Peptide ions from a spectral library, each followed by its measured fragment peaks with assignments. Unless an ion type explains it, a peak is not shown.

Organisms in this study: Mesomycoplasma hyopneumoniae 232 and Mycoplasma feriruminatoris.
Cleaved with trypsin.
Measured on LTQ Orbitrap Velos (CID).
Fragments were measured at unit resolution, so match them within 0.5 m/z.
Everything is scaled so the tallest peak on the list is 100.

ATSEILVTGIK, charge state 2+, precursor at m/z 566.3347
317.17 10 y3
371.09 5 b4-18
389.07 6 b4
418.22 23 y4
471.37 100 y9-18(2+)
480.38 16 y9(2+)
484.16 5 b5-18
502.10 11 b5
517.31 32 y5
518.29 7 y5 13C
530.94 7 y10(2+)
597.26 7 b6-18
615.36 6 b6
630.35 53 y6
631.37 12 y6 13C
696.41 4 b7-18
714.33 8 b7
743.45 31 y7
744.47 7 y7 13C
815.42 6 b8
872.49 12 y8
959.55 37 y9
960.52 12 y9 13C
985.54 9 b10
986.67 5 b10 13C
Confidence: 0.99

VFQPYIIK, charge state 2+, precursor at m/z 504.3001
219.07 28 a2
247.10 24 b2
260.12 7 y2
347.20 4 a3
375.16 18 b3
381.32 7 y6(2+)
454.84 17 y7(2+)
633.42 100 y5
634.40 16 y5 13C
744.46 21 y6-17
745.45 3 y6-17 13C
748.30 4 b6
761.46 88 y6
762.46 18 y6 13C
861.52 4 b7
908.55 7 y7
909.57 2 y7 13C
Confidence: 0.99

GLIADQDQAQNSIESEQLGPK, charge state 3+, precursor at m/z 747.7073
301.21 9 y3
414.29 9 y4
598.38 10 b6
612.49 32 b12-18(2+)
621.46 24 b12(2+)
669.04 15 b13-18(2+)
671.37 18 y6
685.38 12 a7
701.00 14 y13(2+)
758.43 28 y7
759.40 8 y7 13C
822.67 9 y15(2+)
841.47 11 b8 or b16-18(2+)
869.47 17 y8-18
870.34 10 y8-18 13C
887.45 100 y8
888.49 44 y8 13C
912.60 8 b9
914.65 11 b17(2+)
944.18 16 y17(2+)
971.32 43 b18(2+)
979.83 12 y18(2+)
999.40 11 b19(2+)
1040.58 8 b10
1241.72 10 b12
Confidence: 0.99

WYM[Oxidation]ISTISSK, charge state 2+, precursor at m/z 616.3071
234.18 9 y2
321.12 31 y3
322.09 33 a2
350.07 13 b2
416.23 10 y4-18
434.24 11 y4
480.13 12 b3-17
497.07 34 b3
498.25 14 b3 13C
523.31 12 y9(2+)
535.25 22 y5
582.15 15 a4
622.30 35 y6
735.41 67 y7
736.38 22 y7 13C
882.46 100 y8
883.46 30 y8 13C
1045.47 17 y9
1046.56 10 y9 13C
Confidence: 0.99

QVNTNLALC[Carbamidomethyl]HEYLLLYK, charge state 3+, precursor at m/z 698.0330
310.15 11 y2
423.32 8 y3
539.65 19 y8(2+)
611.08 19 y9-18(2+)
620.02 30 y9(2+)
632.07 14 b11-18(2+)
649.57 7 y5
653.35 26 b6-17
712.12 37 y11(2+)
723.35 10 b7-18
768.67 42 y12(2+)
812.55 19 y6
825.74 45 y13(2+)
826.68 54 b14-18(2+)
876.22 43 y14(2+)
883.22 29 b15-18(2+)
933.26 100 y15(2+)
941.66 11 y7
996.64 8 b9-18
1078.62 12 y8
1079.70 9 y8 13C
1238.64 7 y9
Confidence: 0.99

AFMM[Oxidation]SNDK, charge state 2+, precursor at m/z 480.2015
191.05 26 a2
219.03 18 b2
262.06 4 y2
350.13 6 b3
371.19 53 y6(2+)
376.25 4 y3
444.75 32 y7(2+)
446.18 5 y4-17
497.19 7 b4
610.27 41 y5
611.23 7 y5 13C
723.29 4 y6-18
724.28 4 y6-17
741.28 100 y6
742.28 25 y6 13C
813.32 4 b7
Confidence: 0.99